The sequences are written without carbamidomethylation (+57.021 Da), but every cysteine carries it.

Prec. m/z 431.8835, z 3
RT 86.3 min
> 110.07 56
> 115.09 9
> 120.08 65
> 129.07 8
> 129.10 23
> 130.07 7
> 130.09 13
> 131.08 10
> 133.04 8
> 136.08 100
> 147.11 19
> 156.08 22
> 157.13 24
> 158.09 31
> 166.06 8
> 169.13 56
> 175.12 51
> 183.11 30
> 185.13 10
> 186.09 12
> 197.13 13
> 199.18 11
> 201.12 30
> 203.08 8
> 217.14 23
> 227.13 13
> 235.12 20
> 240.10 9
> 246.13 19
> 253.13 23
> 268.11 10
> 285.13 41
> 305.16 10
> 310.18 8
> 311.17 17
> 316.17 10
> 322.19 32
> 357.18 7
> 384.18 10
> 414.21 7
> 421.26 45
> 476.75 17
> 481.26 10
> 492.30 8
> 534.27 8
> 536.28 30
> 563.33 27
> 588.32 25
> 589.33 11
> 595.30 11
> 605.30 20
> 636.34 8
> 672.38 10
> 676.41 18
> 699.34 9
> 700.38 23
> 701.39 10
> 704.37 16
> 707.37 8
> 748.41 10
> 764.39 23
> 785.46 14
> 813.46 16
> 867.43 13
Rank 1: FHPVNYDVFR, confident
Modifications: none
Calculated mass: 1292.6302 Da
Error: -1.2 ppm
Intensity explained: 40%
Bonds covered: 7 of 9
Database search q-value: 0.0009
Protein match: Rho GTPase-activating protein 5 (Arhgap5, P97393)
Residues: 1378-1387
Stretches of unproven order: F1-H2, P3-V4
Identified fragments:
- H immonium, 110.07
- F immonium, 120.08
- Y immonium, 136.08
- y(1)-NH3, 158.09
- y(1), 175.12
- b(2), 285.13
- y(2)-NH3, 305.16
- int(PVN), 311.17
- y(2), 322.19
- y(3), 421.26
- b(4), 481.26
- y(4), 536.28
- b(5), 595.30
- y(5), 699.34
Probable second peptide in the scan: LMALYVASHYK [z=3] - y(1) 147.11, y(2) 310.18, b(3) 316.17, y(4) 534.27, y(5) 605.30, y(6) 704.37, y(7) 867.43

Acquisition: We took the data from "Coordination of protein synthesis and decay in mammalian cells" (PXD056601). The sample was obtained from Mus musculus. The proteins underwent trypsin digestion. Instrument and fragmentation method: Orbitrap Exploris 480, HCD.